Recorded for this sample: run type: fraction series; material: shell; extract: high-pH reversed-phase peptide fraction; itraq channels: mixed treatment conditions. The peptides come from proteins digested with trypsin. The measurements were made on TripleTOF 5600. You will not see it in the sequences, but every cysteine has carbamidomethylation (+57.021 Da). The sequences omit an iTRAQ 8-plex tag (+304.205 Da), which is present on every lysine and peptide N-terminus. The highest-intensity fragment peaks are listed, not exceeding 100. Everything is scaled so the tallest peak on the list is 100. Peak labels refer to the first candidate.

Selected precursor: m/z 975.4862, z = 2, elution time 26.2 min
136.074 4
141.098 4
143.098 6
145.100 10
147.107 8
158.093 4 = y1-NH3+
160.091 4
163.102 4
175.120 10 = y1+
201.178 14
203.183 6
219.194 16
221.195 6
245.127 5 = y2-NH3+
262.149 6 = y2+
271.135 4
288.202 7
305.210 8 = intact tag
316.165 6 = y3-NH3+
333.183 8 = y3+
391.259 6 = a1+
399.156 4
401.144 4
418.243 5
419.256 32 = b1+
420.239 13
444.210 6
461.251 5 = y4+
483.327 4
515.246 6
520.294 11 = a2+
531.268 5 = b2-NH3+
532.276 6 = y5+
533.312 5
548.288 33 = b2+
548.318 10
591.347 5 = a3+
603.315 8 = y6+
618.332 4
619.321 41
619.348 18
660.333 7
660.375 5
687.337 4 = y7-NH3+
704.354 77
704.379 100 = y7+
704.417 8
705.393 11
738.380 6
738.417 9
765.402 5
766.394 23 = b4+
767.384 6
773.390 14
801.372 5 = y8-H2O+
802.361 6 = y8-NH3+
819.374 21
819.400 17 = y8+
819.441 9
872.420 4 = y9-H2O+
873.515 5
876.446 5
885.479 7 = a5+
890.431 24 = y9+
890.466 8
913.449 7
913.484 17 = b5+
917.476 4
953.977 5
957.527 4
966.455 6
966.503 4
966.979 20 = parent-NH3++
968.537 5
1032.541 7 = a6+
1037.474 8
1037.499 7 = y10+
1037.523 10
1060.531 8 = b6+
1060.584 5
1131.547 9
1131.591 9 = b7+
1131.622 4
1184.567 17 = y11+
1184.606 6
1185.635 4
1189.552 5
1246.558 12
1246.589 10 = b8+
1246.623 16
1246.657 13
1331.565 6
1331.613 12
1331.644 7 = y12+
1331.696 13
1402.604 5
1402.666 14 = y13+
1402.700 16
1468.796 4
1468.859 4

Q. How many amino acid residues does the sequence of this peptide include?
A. A total of 15 residues.

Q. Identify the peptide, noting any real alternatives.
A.
1. NEAFFFAN[+0.9840]TAAQASR: 0.99

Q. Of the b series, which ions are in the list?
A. b1, b2, b4, b5, b6, b7 and b8.

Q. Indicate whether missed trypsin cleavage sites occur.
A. Missed cleavages: none.

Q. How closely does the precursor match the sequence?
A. The error is -0.4 ppm, given a calculated m/z of 975.4866.

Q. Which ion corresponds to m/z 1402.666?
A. At m/z 1402.666: y13+, corresponding to the last 13 residues (AFFFANTAAQASR), charge 1+.